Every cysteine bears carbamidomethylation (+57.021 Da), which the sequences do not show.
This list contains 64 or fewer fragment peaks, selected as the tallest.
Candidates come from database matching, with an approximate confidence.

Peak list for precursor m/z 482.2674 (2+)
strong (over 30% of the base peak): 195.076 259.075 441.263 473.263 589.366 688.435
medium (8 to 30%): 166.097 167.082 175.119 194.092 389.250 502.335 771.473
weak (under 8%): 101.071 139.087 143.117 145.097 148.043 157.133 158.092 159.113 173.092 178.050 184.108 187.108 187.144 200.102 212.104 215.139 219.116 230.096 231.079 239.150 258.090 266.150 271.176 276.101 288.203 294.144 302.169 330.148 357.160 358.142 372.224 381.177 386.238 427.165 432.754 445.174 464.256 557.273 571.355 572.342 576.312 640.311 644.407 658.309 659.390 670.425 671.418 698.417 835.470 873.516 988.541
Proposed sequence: QM[Oxidation]VSLTLR 99%
Calculated monoisotopic mass: 962.5219 Da; Precursor error: -1.7 ppm; Matched intensity: 68%; Bonds covered: 7 of 7; Taxon: Saccharomyces cerevisiae; Observed mass: 962.520 Da; Peptide ends: one end was not made by the enzyme; Order not fixed by the main ion series: none
Peak identities: 101.071 a1 | 158.092 y1-17 | 159.113 int VS-28 | 175.119 y1 | 187.108 int VS | 187.144 int LT-28 | 212.104 b2-64 | 215.139 int LT | 258.090 b2-18 | 259.075 b2-17 | 271.176 y2-17 | 276.101 b2 | 288.203 y2 | 302.169 int SLT | 357.160 b3-18 | 358.142 b3-17 | 372.224 y3-17 | 389.250 y3 | 445.174 b4-17 | 473.263 precursor-18(2+) | 502.335 y4 | 557.273 b5-18 | 571.355 y5-18 | 572.342 y5-17 | 589.366 y5 | 670.425 y6-18 | 688.435 y6 | 771.473 y7-64 | 835.470 y7

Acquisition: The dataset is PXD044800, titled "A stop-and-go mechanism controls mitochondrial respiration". Taxonomy: Saccharomyces cerevisiae. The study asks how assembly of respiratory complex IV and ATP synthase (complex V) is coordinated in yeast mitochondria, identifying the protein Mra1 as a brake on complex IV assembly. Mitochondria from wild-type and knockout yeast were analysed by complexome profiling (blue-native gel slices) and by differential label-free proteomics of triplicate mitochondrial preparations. Experimental condition: material: mitochondria. The digest was prepared with trypsin. The instrument in this experiment was Orbitrap Exploris 480.